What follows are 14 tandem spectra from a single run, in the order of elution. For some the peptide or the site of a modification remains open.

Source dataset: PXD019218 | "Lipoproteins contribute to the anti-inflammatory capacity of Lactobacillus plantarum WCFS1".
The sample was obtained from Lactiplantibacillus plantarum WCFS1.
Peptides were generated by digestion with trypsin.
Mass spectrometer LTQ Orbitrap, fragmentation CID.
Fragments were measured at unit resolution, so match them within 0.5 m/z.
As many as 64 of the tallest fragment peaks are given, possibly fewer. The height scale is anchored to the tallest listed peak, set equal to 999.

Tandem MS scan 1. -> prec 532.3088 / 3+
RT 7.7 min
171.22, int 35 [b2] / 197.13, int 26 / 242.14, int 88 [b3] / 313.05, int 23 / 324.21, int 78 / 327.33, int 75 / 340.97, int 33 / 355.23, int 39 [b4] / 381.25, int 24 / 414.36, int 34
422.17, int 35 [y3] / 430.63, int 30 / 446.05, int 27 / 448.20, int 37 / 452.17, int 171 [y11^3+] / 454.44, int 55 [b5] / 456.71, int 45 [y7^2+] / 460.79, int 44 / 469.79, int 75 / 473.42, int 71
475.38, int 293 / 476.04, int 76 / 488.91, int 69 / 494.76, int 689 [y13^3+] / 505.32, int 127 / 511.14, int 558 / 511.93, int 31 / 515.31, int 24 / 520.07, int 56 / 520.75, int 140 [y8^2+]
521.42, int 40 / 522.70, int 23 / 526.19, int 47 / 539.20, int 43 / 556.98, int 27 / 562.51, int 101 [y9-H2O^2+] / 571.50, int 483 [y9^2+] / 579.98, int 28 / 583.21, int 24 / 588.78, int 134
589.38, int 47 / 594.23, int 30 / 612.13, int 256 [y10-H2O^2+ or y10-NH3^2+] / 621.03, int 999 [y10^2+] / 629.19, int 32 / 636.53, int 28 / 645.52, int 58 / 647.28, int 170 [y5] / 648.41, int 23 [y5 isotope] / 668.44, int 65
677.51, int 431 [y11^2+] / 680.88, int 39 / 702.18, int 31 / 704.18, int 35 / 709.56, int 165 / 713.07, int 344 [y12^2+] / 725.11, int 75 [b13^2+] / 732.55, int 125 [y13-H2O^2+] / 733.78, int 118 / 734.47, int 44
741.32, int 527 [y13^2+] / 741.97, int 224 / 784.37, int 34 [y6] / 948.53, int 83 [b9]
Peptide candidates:
1. IGAIVTKQHPKM[+15.9949]QK (99%)
Share of listed intensity explained: 62%
From protein: Cystine ABC transporter, substrate binding protein (lp_3209, F9UTB5)

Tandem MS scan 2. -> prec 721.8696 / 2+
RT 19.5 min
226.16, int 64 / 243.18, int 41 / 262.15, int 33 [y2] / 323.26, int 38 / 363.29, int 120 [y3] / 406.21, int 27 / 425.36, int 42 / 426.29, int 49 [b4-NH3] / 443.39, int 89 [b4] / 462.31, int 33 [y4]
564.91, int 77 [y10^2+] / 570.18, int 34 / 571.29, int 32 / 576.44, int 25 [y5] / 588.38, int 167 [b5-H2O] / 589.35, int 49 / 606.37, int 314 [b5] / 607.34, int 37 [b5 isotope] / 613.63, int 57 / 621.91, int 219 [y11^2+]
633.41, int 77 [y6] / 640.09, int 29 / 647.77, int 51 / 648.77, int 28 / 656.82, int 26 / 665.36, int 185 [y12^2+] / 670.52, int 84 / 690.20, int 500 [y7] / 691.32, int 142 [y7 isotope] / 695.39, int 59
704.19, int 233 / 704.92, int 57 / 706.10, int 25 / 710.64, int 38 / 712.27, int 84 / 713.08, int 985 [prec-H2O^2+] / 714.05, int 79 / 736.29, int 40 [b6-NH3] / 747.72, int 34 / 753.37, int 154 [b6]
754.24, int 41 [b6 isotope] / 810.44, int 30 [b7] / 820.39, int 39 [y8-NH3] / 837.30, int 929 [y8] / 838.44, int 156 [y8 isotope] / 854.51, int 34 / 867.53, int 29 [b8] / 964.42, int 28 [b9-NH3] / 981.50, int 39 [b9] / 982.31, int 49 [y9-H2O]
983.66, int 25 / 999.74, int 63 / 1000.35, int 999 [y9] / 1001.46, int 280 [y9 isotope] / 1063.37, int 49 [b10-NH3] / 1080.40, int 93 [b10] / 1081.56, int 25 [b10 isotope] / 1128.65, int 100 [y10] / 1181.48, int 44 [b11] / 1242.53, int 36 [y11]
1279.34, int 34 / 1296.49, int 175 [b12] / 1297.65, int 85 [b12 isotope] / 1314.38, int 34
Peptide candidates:
1. LSNKYFGGNVTDK (99%)
Share of listed intensity explained: 82%
From protein: Cystine ABC transporter, substrate binding protein (lp_3209, F9UTB5)

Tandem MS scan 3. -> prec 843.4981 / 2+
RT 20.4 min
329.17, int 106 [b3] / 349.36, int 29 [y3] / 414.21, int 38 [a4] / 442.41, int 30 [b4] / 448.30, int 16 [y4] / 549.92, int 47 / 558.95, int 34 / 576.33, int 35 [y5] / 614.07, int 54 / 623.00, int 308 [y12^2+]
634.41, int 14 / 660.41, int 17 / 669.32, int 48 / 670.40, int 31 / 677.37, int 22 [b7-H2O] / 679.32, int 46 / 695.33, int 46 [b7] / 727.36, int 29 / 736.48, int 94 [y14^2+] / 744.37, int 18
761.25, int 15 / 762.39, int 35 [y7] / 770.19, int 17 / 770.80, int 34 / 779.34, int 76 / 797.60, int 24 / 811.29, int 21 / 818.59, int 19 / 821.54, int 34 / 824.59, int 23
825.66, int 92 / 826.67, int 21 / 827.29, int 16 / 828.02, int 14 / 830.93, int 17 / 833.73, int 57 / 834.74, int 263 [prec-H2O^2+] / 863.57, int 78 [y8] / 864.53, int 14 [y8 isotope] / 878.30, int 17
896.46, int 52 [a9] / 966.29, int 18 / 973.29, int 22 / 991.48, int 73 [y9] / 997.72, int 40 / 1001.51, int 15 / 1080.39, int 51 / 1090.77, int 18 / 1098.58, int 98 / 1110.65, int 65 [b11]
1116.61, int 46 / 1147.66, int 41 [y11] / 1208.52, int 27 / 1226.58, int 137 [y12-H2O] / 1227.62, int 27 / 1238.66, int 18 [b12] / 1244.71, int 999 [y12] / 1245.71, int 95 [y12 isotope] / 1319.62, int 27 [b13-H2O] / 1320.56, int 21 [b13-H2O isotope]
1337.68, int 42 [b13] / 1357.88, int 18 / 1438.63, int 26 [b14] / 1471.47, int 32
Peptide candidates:
1. TINIPGVKTGEKVTTK (99%)
Share of listed intensity explained: 68%
From protein: Extracellular protein,gamma-D-glutamate-meso-diaminopimelate muropeptidase (lp_3421, F9UUA0)

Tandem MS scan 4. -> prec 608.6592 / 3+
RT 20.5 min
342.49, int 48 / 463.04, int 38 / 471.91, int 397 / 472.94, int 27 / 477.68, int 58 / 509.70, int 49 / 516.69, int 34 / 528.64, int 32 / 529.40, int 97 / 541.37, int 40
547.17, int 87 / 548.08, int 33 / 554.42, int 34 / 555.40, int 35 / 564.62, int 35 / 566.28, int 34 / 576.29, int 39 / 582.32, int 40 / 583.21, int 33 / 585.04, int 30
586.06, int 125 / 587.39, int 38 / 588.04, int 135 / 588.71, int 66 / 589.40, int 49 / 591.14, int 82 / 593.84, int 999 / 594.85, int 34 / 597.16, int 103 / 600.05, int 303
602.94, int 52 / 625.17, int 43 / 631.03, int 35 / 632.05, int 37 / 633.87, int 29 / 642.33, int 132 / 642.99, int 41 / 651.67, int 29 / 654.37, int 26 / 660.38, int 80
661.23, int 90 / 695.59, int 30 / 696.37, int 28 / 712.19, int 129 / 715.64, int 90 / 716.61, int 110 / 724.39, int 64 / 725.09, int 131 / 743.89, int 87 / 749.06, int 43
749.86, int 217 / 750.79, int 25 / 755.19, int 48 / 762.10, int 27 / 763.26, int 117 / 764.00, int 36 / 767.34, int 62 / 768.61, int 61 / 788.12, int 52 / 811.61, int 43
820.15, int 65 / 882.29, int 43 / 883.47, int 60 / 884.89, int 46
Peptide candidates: unidentified

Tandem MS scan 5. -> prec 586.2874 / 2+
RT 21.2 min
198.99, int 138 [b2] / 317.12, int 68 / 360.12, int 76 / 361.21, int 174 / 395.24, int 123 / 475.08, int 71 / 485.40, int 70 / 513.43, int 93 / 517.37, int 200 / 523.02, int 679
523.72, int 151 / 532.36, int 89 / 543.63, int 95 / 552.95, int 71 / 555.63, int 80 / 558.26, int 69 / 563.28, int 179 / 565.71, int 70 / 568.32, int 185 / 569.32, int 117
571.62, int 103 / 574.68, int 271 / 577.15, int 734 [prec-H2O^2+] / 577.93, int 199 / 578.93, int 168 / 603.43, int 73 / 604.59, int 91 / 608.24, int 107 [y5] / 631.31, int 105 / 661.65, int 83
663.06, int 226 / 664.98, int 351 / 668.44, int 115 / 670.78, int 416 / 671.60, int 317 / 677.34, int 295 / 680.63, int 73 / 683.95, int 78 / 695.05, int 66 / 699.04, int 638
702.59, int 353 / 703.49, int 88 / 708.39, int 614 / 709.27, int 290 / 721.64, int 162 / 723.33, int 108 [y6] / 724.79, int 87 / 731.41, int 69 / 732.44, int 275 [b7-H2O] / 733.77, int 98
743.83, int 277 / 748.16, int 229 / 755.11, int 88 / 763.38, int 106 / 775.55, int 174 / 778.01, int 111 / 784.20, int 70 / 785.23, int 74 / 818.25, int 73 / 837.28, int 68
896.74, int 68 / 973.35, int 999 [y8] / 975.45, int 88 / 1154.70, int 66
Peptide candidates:
1. VVSYDADFQK (25%)

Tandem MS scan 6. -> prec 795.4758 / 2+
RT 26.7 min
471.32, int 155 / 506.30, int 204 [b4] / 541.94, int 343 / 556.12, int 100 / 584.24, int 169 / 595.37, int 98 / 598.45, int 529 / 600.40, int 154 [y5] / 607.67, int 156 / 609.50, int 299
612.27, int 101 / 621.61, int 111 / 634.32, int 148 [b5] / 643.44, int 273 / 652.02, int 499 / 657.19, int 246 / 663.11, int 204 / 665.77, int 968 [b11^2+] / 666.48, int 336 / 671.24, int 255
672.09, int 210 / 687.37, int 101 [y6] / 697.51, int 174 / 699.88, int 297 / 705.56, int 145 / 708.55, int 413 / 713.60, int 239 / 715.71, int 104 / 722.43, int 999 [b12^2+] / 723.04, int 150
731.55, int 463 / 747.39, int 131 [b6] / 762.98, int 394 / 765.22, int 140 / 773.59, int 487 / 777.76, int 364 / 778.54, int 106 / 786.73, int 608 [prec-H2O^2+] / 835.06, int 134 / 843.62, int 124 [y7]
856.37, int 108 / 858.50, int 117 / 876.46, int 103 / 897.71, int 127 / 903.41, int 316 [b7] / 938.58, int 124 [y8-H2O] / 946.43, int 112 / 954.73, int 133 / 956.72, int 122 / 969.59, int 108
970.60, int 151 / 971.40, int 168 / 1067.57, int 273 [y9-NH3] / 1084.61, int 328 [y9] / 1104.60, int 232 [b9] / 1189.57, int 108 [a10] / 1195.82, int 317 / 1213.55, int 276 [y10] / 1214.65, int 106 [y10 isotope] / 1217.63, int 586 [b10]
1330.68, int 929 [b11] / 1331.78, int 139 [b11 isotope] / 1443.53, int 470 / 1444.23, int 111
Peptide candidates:
1. TFKEQLRSNLLLK (99%)
Share of listed intensity explained: 41%
From protein: Foldase protein PrsA 1 (prsA1, Q88X05)

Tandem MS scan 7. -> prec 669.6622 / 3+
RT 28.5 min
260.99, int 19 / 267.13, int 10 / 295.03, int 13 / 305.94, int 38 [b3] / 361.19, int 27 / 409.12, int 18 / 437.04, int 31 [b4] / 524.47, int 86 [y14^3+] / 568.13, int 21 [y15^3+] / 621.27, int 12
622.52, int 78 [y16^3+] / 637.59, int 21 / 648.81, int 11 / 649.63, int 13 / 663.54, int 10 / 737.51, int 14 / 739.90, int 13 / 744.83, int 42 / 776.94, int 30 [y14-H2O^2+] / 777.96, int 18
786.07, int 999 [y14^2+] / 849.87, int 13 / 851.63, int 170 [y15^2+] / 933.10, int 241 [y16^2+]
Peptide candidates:
1. AAYMPMTTVQHIATTNEK (90%)
Share of listed intensity explained: 87%
From protein: Foldase protein PrsA 2 (prsA2, Q88T16)

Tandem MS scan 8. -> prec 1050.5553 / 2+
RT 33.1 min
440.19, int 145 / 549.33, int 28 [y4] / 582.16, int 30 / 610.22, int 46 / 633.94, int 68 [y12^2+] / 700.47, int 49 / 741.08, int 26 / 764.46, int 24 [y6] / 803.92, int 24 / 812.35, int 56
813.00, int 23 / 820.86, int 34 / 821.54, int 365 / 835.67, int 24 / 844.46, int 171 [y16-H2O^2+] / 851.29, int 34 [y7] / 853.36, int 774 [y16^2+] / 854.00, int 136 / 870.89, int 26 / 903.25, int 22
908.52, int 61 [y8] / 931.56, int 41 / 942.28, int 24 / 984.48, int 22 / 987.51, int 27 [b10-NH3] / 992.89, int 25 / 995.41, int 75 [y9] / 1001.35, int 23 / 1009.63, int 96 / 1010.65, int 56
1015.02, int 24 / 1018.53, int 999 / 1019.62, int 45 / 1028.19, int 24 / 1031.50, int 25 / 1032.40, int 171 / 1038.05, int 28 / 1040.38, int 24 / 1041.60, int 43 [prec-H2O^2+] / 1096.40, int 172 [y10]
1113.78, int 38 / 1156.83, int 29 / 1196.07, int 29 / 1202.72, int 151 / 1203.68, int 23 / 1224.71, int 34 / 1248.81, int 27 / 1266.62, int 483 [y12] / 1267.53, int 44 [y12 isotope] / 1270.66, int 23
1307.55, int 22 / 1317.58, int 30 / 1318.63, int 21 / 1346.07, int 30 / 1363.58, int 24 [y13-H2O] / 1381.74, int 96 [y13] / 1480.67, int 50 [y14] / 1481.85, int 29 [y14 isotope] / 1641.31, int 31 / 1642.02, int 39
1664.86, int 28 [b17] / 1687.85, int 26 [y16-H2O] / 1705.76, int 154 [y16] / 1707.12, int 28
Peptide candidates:
1. [-17.0265]-QALVPQVDGLTSGSSKLNM[+15.9949]R (90%)
Share of listed intensity explained: 43%
From protein: Lipoprotein (lp_1812, F9UPF5)

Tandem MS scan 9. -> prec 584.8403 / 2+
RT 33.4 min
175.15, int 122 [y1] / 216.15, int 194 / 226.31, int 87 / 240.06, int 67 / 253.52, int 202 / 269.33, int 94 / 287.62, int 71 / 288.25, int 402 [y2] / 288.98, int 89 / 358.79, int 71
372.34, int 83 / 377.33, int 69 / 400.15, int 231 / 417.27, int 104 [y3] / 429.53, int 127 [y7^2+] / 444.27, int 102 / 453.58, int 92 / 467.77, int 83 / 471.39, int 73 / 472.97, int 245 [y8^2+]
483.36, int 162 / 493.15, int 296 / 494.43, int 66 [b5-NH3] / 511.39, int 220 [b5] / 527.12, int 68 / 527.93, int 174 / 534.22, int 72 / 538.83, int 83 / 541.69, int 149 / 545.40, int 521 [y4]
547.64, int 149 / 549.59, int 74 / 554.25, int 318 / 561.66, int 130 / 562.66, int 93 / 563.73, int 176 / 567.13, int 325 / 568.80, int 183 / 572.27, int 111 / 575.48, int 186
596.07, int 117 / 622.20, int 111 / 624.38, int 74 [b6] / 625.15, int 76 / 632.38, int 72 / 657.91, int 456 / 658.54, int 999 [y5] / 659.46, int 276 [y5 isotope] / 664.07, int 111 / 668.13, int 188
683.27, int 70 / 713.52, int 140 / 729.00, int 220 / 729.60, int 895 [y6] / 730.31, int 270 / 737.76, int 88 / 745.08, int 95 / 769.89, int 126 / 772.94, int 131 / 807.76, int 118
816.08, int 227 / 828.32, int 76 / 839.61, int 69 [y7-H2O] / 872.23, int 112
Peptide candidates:
1. [-17.0265]-QLSKAIQELR (50%)
2. [-17.0265]-QISKAIQELR (50%)

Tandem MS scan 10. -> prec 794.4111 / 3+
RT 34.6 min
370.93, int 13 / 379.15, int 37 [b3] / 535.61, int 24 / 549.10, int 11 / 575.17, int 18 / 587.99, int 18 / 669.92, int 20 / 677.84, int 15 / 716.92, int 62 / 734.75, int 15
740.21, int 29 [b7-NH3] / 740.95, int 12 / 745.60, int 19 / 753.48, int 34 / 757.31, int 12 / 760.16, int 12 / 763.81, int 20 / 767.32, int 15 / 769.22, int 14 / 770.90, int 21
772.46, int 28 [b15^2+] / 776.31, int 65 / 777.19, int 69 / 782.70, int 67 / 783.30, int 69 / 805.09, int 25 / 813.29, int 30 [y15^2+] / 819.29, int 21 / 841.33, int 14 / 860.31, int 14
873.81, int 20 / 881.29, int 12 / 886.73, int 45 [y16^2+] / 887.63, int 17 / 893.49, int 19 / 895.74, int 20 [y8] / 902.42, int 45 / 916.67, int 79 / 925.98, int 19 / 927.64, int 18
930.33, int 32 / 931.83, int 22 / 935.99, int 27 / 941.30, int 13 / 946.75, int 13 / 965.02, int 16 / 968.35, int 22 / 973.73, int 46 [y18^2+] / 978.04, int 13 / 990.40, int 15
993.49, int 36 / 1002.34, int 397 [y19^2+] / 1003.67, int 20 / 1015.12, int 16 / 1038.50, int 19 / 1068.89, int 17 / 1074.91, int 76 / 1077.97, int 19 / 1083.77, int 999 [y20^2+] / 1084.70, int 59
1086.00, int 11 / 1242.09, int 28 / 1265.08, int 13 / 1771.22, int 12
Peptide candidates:
1. SQYGSSFSTVLSQNGLTTKTFK (90%)
Share of listed intensity explained: 53%
From protein: Foldase protein PrsA 1 (prsA1, Q88X05)

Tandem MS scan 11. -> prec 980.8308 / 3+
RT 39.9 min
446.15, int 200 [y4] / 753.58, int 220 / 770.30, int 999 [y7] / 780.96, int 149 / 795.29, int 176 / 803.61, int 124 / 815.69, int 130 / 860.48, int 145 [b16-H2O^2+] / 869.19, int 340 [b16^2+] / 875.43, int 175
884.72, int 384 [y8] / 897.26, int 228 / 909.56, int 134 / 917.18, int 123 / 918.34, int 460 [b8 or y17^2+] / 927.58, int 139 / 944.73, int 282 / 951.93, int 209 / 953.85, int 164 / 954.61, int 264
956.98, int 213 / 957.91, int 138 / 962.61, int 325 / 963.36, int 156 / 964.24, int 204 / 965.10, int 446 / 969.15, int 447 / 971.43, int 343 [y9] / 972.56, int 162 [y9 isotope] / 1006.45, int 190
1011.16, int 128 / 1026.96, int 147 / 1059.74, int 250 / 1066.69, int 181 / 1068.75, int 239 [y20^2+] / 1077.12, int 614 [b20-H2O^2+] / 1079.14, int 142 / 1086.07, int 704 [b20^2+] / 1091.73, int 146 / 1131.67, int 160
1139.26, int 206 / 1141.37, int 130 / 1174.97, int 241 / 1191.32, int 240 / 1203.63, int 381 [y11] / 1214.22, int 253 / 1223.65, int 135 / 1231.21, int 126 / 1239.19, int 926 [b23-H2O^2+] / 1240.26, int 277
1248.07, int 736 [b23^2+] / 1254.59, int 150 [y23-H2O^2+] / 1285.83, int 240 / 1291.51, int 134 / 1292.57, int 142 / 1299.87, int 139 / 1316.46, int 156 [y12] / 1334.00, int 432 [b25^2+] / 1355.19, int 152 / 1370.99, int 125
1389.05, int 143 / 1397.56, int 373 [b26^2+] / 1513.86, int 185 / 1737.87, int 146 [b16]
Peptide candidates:
1. VDLSKFDISTMTGQTITMSNPNIGNQK (90%)
Share of listed intensity explained: 48%
From protein: Extracellular protein, cell-wall anchored (lp_2145, F9UQ85)

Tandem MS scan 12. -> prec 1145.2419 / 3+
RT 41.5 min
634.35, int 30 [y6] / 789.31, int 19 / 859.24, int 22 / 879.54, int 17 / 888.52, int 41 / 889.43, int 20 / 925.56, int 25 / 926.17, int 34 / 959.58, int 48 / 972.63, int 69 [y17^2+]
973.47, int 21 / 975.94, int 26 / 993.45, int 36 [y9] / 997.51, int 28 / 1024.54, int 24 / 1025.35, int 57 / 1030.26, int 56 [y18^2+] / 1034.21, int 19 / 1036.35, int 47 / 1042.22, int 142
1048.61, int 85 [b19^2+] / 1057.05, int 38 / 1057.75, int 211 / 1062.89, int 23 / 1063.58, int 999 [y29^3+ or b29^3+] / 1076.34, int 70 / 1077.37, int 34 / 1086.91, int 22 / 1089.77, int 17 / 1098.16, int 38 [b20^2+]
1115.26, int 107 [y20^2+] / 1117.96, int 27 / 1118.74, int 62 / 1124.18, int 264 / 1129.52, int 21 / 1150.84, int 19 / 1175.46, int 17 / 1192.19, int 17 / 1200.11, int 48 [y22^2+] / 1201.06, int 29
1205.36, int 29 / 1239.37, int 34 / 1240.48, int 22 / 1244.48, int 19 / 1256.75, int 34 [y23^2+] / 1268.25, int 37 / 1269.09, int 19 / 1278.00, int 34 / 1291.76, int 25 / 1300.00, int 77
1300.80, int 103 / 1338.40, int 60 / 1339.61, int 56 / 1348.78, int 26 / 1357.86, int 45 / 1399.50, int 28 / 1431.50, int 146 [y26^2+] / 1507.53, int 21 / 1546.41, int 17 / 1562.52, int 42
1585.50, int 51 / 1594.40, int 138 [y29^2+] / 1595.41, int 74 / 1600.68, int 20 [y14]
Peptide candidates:
1. FVPTKFDSLVAGLDTNKFDVVM[+15.9949]NNMSETAAR (98%)
Share of listed intensity explained: 44%
From protein: Cystine ABC transporter, substrate binding protein (lp_3209, F9UTB5)

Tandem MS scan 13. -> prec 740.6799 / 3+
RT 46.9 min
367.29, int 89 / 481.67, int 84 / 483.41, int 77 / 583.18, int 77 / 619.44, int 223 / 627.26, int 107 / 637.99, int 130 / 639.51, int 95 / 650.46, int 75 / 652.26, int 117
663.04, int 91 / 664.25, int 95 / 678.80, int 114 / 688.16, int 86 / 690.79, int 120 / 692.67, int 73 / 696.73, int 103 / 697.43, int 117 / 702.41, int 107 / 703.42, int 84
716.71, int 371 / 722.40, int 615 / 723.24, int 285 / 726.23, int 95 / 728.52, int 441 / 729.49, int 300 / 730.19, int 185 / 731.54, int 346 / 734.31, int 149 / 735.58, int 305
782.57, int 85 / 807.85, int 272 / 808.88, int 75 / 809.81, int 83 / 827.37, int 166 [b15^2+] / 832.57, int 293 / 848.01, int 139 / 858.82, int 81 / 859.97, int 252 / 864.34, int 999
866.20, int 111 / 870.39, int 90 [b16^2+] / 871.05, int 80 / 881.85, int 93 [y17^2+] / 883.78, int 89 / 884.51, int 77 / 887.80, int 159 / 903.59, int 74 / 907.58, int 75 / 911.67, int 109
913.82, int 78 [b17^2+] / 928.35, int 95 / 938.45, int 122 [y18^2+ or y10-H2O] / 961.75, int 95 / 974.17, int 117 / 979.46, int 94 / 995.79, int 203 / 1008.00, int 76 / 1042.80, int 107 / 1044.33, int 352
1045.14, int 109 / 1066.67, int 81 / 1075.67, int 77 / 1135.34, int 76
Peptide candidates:
1. DNDLKDILSSYLSTSSSSSSN (90%)
Share of listed intensity explained: 5%
From protein: Foldase protein PrsA 1 (prsA1, Q88X05)

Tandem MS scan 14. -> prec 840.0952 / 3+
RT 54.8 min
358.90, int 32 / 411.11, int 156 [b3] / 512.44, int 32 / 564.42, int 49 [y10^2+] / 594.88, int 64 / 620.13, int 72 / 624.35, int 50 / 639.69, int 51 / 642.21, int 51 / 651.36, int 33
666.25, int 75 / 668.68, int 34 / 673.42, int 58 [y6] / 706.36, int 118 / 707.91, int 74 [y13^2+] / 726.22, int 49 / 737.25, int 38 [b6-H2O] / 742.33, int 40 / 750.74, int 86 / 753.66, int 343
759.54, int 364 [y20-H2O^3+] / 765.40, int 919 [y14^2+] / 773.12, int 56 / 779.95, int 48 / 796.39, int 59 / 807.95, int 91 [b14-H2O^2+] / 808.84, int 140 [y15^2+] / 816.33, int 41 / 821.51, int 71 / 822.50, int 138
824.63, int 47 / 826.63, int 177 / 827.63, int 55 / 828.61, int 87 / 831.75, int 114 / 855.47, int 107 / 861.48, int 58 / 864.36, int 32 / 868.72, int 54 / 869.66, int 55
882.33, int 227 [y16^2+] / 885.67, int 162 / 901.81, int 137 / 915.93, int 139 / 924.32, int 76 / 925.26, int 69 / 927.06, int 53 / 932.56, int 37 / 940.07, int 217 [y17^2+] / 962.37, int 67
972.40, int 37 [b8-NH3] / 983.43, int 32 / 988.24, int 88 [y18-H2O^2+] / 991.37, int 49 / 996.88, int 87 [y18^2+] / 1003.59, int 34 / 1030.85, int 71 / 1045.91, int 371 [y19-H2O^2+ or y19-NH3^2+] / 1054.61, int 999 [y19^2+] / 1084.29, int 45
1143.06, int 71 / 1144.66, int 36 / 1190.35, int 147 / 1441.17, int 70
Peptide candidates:
1. [-17.0265]-QIWDNDM[+15.9949]SDSTVLQNVVSKVLK (90%)
Share of listed intensity explained: 52%
From protein: Foldase protein PrsA 1 (prsA1, Q88X05)